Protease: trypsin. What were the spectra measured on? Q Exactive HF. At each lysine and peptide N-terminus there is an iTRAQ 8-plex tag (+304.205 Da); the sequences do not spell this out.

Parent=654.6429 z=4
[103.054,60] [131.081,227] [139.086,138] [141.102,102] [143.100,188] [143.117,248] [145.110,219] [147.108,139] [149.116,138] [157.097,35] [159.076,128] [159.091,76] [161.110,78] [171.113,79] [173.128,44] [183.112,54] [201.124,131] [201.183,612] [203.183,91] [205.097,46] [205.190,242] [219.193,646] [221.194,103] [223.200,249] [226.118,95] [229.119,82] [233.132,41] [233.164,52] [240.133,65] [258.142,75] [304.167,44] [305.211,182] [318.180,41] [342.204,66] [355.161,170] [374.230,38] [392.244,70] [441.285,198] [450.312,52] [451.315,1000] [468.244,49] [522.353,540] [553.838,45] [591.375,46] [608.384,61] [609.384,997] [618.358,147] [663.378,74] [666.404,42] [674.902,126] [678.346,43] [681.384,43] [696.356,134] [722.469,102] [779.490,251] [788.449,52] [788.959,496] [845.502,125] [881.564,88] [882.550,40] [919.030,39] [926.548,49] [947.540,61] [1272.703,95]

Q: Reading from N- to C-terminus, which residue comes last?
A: Lysine, symbol K.

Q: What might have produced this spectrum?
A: SGKPQELLDLFGISAK (confident, 99%)

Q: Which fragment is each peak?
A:
| m/z | ion |
|---|---|
| 131.081 | internal-SA-CO |
| 143.117 | internal-GI-CO |
| 159.076 | internal-SA |
| 171.113 | internal-GI |
| 173.128 | internal-IS-CO |
| 183.112 | internal-IS-H2O |
| 201.124 | internal-IS |
| 205.097 | internal-FG |
| 226.118 | internal-PQ |
| 229.119 | internal-LD |
| 240.133 | internal-GIS-H2O |
| 258.142 | internal-GIS |
| 305.211 | intact tag |
| 318.180 | internal-LFG |
| 355.161 | internal-PQE |
| 392.244 | b1 |
| 441.285 | b3++ |
| 451.315 | y1 |
| 468.244 | internal-PQEL |
| 522.353 | y2 |
| 553.838 | b5++ |
| 591.375 | y3-H2O |
| 609.384 | y3 |
| 618.358 | b6++ |
| 674.902 | b7++ |
| 696.356 | internal-PQELLD |
| 722.469 | y4 |
| 779.490 | y5 |
| 788.959 | b9++ |
| 845.502 | b10++ |
| 881.564 | b3 |
| 919.030 | b11++ |
| 926.548 | y6 |
| 947.540 | b12++ |

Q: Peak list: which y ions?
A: y1, y2, y3, y4, y5 and y6.

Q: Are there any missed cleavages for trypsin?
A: Count: 0.